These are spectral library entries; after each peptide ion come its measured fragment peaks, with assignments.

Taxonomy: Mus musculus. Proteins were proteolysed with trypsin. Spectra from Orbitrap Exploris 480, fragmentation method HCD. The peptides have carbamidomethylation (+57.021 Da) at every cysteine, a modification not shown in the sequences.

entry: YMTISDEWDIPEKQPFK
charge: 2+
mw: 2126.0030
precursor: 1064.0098
Mz: [110.07, 118.29, 129.10, 136.08, 147.11, 175.12, 187.14, 215.14, 217.13, 219.11, 226.12, 227.10, 227.79, 233.10, 244.17, 245.13, 267.12, 294.18, 295.11, 332.11, 352.13, 355.20, 378.15, 391.23, 396.16, 411.20, 463.24, 465.25, 466.24, 473.24, 474.24, 481.25, 483.26, 491.23, 501.29, 502.27, 519.29, 542.24, 587.32, 596.33, 633.21, 647.39, 711.36, 727.38, 739.39, 746.29, 787.42, 809.89, 847.35, 873.48, 897.44, 916.97, 917.44, 986.57, 1045.54, 1046.54, 1101.59, 1123.46, 1141.47, 1228.55, 1287.67, 1416.71, 1531.75, 1618.78]
i: [7, 7, 13, 14, 12, 12, 15, 11, 6, 19, 5, 6, 7, 5, 6, 7, 33, 10, 30, 5, 7, 22, 40, 48, 43, 6, 8, 10, 6, 6, 6, 5, 31, 12, 10, 15, 8, 6, 5, 8, 10, 15, 7, 6, 9, 10, 22, 5, 5, 100, 7, 8, 7, 25, 6, 10, 19, 5, 9, 6, 18, 9, 8, 24]
ion: [null, null, "y1-H2O", "Y immonium", "y1", null, "internal TI-CO", "internal TI", "internal PF-CO", null, "internal QP", "internal PE", null, "internal MT", null, "internal PF", "a2", "y2", "b2", "internal SDE", null, "internal PEK", "b3-H2O", "y3", "b3", null, null, null, null, null, null, null, "internal PEKQ", "b4-H2O", null, "y4-NH3", "y4", null, null, null, null, "y5", null, "internal PEKQPF", null, null, null, "y13++", null, "y7", null, "y15++", null, "y8", null, null, "y9", "b9-H2O", "b9", null, "y10", "y11", "y12", "y13"]
How sure: very high

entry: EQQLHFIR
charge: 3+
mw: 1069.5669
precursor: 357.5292
Mz: [110.07, 119.07, 120.08, 129.07, 129.10, 130.07, 130.09, 133.09, 136.08, 147.06, 147.11, 155.08, 157.13, 158.09, 159.09, 163.10, 170.06, 175.10, 175.12, 177.11, 183.11, 183.15, 185.13, 185.16, 186.12, 191.09, 199.18, 200.14, 201.12, 207.12, 211.14, 227.18, 229.12, 235.12, 240.10, 244.17, 251.15, 260.20, 269.12, 286.15, 286.67, 287.17, 288.20, 294.18, 295.18, 303.18, 323.17, 341.18, 398.73, 401.29, 409.21, 416.26, 435.27, 454.24, 462.76, 469.31, 470.29, 487.30, 514.37, 551.25, 572.33, 600.38, 602.29, 800.38]
i: [11, 2, 13, 6, 30, 7, 10, 25, 4, 7, 22, 3, 5, 3, 3, 2, 2, 5, 18, 6, 3, 6, 3, 2, 3, 3, 40, 2, 27, 6, 4, 10, 3, 4, 4, 13, 3, 8, 2, 6, 8, 2, 8, 12, 6, 4, 2, 14, 5, 5, 3, 11, 14, 3, 3, 4, 8, 100, 2, 4, 7, 30, 3, 4]
ion: ["H immonium", null, "F immonium", null, null, null, null, null, null, null, null, null, null, "y1-NH3", null, null, null, null, "y1", null, null, null, null, null, null, null, null, null, null, null, null, null, null, null, "b2-H2O", null, null, null, null, null, "y4++", null, "y2", null, null, null, null, null, "y6-NH3++", null, null, null, "y3", null, "y7-NH3++", null, null, null, null, null, "y4", null, null, null]
How sure: very high

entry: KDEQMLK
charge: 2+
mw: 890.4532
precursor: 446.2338
Mz: [110.07, 129.10, 130.09, 145.10, 147.11, 157.10, 173.09, 173.13, 175.11, 203.10, 209.14, 226.15, 227.10, 237.13, 238.12, 244.14, 244.17, 258.11, 260.20, 301.19, 343.23, 345.21, 366.21, 373.13, 384.22, 391.24, 393.21, 402.23, 410.24, 428.25, 437.72, 484.20, 501.23, 504.18, 504.28, 550.26, 605.32, 615.24, 632.27, 648.34, 656.36, 718.41, 745.36, 763.36]
i: [3, 20, 11, 4, 15, 2, 2, 2, 5, 5, 2, 11, 1, 1, 2, 2, 100, 1, 3, 1, 2, 3, 1, 5, 24, 2, 3, 5, 4, 8, 3, 5, 1, 3, 1, 2, 2, 3, 2, 2, 2, 2, 1, 11]
ion: [null, "y1-H2O", "y1-NH3", null, "y1", null, null, null, null, null, null, null, "b2-NH3", null, null, null, null, null, "y2", null, null, null, null, null, null, "y3", null, null, null, null, "prec-NH3++", "b4-NH3", "b4", "internal DEQM", null, null, null, "b5-NH3", "b5", "y5", null, null, "b6", "y6"]
How sure: very high

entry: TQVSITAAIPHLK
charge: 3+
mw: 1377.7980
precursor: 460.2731
Mz: [110.07, 112.09, 119.08, 120.08, 129.10, 130.09, 133.04, 133.06, 136.08, 147.11, 157.13, 158.09, 173.13, 175.12, 199.18, 201.12, 217.14, 227.18, 230.11, 235.12, 240.13, 244.17, 246.12, 248.07, 251.15, 257.16, 258.14, 260.20, 263.10, 274.19, 294.16, 348.20, 353.22, 355.16, 359.24, 371.23, 373.17, 376.19, 397.25, 398.20, 419.19, 423.22, 434.22, 494.31, 502.23, 520.24, 521.25, 530.33, 532.27, 560.31, 587.32, 588.31, 605.33, 615.31, 633.32, 634.33, 645.36, 675.34, 678.42, 746.41, 747.42, 749.47, 755.39, 850.52]
i: [13, 5, 12, 41, 18, 7, 7, 17, 19, 11, 5, 6, 11, 33, 18, 9, 13, 12, 18, 30, 12, 9, 5, 8, 5, 8, 9, 7, 11, 6, 5, 5, 5, 9, 8, 5, 7, 10, 8, 6, 5, 6, 16, 53, 15, 9, 100, 5, 6, 6, 15, 5, 7, 13, 13, 90, 11, 14, 9, 7, 21, 7, 8, 7]
ion: ["H immonium", null, null, null, "y1-H2O", "y1-NH3", null, null, null, "y1", null, null, null, null, null, null, null, null, "b2", null, null, null, null, null, null, null, null, "y2", null, null, null, null, null, null, null, null, null, null, "y3", "b4-H2O", null, null, null, "y4", null, null, null, null, null, "b11++", null, null, null, null, null, null, null, null, "y6", null, null, "y7", "b8-NH3", "y8"]
How sure: very high